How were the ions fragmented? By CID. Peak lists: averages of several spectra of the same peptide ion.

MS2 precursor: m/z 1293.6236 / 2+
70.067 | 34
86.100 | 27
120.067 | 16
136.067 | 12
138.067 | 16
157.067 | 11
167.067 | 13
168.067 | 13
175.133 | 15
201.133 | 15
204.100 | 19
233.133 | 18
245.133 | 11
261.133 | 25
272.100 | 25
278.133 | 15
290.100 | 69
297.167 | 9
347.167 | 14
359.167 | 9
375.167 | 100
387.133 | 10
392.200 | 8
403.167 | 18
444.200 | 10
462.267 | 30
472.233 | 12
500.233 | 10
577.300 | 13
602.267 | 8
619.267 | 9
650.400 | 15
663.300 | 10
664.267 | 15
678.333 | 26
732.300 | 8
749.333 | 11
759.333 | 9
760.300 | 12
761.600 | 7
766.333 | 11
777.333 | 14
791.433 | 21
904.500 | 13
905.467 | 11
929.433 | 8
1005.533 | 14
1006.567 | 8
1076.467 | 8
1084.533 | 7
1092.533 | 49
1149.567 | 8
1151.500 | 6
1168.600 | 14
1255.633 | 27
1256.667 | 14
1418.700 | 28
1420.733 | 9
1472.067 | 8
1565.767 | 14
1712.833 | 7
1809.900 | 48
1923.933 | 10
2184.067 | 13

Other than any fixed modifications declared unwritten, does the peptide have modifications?
No reportable modification.

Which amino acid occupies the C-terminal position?
Arginine, R.

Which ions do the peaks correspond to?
{"462.267": "y4+", "577.300": "y5+", "678.333": "y6+", "791.433": "y7+", "904.500": "y8+", "1005.533": "y9+", "1168.600": "y10+", "1255.633": "y11+", "1418.700": "y12+", "1565.767": "y13+", "1712.833": "y14+", "1809.900": "y15+", "905.467": "y15++", "1923.933": "y16+", "2184.067": "y18+", "1092.533": "y18++", "290.100": "b3+", "403.167": "b4+", "500.233": "b5+", "663.300": "b6+", "777.333": "b7+", "157.067": "b2-H2O+", "759.333": "b7-H2O+", "760.300": "b7-NH3+", "1151.500": "b10-NH3+", "472.233": "a5+", "749.333": "a7+", "359.167": "internal NPF", "375.167": "internal PYN", "392.200": "internal PFF", "70.067": "immonium P"}

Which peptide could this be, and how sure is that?
#1 SSDIPYNPFFYSYTLLTDSSIR	99%